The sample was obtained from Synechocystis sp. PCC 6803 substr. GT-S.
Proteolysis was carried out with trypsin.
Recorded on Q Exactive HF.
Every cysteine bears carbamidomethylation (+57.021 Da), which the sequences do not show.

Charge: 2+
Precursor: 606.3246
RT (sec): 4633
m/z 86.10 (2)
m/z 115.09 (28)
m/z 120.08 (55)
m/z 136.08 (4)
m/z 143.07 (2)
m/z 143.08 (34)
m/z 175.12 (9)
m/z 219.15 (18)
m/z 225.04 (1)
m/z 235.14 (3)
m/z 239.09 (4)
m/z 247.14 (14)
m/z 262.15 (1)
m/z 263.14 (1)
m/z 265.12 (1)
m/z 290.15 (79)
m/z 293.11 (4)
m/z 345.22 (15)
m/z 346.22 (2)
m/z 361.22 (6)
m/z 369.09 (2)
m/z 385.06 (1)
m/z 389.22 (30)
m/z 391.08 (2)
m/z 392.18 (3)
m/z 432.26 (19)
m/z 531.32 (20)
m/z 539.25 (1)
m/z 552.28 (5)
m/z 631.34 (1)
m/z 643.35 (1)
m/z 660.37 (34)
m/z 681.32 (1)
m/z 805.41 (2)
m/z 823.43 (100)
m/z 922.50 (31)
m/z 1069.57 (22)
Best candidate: [Carbamyl]-VFVYEVSGLR, probability 90%
PTMs: carbamylation on the N-terminus
Theoretical neutral mass: 1210.6346 Da
Error: +0.0 ppm
Explained intensity: 97%
Cleavages seen: 8 of 9
Species: Synechocystis sp.
Observed mass: 1210.635 Da
Peaks accounted for:
m/z 823.43: y7
m/z 290.15: b2
m/z 120.08: imm(F)
m/z 143.08: b1
m/z 660.37: y6
m/z 922.50: y8
m/z 389.22: b3
m/z 115.09: a1
m/z 1069.57: y9
m/z 531.32: y5
m/z 432.26: y4
m/z 219.15: int. FV-CO
m/z 345.22: y3
m/z 247.14: int. FV
m/z 175.12: y1
m/z 361.22: a3
m/z 552.28: b4
m/z 136.08: imm(Y)
m/z 293.11: int. YE
m/z 235.14: int. VY-CO
m/z 392.18: int. VYE
m/z 805.41: y7-H2O
m/z 86.10: imm(L/I)
m/z 539.25: int. FVYE
m/z 681.32: b5
m/z 263.14: int. VY
m/z 265.12: int. YE-CO
m/z 262.15: a2
m/z 643.35: y6-NH3